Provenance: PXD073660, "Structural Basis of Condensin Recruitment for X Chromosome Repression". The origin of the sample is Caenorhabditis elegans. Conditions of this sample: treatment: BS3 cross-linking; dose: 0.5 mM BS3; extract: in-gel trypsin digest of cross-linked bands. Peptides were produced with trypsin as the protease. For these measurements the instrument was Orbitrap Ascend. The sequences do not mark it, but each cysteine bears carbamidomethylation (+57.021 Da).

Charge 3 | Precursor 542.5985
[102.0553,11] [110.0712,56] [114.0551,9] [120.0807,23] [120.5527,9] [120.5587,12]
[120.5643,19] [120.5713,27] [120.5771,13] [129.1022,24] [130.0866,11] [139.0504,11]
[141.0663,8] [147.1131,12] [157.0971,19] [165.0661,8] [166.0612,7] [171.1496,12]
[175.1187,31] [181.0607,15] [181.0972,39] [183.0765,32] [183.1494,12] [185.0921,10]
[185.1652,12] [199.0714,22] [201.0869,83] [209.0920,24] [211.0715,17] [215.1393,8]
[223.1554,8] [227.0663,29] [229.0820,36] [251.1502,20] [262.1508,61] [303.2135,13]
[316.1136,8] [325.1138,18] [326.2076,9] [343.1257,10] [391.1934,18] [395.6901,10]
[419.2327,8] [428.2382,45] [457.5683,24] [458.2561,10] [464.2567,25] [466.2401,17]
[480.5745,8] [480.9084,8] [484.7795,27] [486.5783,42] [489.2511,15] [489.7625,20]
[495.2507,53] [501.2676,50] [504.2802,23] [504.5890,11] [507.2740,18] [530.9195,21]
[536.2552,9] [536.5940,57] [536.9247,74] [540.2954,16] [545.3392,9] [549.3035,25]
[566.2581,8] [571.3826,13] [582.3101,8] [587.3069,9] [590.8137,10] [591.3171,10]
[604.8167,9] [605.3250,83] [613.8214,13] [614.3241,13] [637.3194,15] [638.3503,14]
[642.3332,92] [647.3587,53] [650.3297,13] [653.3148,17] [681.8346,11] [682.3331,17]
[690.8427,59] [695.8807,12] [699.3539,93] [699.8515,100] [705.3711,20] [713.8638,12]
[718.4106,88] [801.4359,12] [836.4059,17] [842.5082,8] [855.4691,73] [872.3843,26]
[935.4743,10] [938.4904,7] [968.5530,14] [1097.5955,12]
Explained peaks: 175.1187 [y1 +R], 262.1508 [y2 +S], 391.1934 [y3 +E], 504.2802 [y4 +L], 605.3250 [y5 +T], 718.4106 [y6 +L], 855.4691 [y7 +H], 428.2382 [y7^2+], 968.5530 [y8 +I], 484.7795 [y8^2+], 1097.5955 [y9 +E], 549.3035 [y9^2+], 613.8214 [y10^2+ +E], 642.3332 [y11^2+ +G], 699.3539 [y12^2+ +N], 229.0820 [b2 +[+26.0157]-DS], 343.1257 [b3 +N], 419.2327 [y7-18^2+], 540.2954 [y9-18^2+], 604.8167 [y10-18^2+], 690.8427 [y12-17^2+], 211.0715 [b2-18], 325.1138 [b3-18], 114.0551 [a1], 201.0869 [a2], 536.5940 [p-18^3+], 536.9247 [p-17^3+], 215.1393 [internal LT], 223.1554 [internal IH-28], 251.1502 [internal IH], 316.1136 [internal GEE], 102.0553 [imm(E)], 110.0712 [imm(H)], 614.3241 [y10^2+ isotope], 699.8515 [y12^2+ isotope]
Suggested sequence: [+26.0157]-DSNGEEIHLTLESR 80%; or none of these 20%
Neutral mass: 1624.774 Da